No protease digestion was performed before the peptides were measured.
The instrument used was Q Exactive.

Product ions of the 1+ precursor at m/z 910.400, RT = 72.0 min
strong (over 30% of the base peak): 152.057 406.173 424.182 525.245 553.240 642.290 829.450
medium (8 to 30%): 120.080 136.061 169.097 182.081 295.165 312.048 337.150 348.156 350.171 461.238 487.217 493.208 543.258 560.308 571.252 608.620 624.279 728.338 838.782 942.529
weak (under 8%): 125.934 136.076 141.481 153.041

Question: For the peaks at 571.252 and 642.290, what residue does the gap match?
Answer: Gap 71.038: alanine (A), residue mass 71.037.

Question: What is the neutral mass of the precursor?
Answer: By the relation M = (m/z − 1.00728) × 1, M is 909.393 Da.

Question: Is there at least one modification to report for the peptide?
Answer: Yes - cyclisation to pyroglutamate on the N-terminus.

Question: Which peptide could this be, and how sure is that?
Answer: {"(pyro)-QAGPSFASY": 0.99}

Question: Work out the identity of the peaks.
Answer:
182.081	y1
487.217	y4
337.150	b4
424.182	b5
571.252	b6
642.290	b7
406.173	b5-H2O
553.240	b6-H2O
624.279	b7-H2O
543.258	a6
120.080	immonium F
136.076	immonium Y

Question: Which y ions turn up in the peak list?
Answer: y1 and y4.

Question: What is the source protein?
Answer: Cadherin-like and PC-esterase domain-containing protein 1 (CPED1, A4D0V7), residues 625 to 633.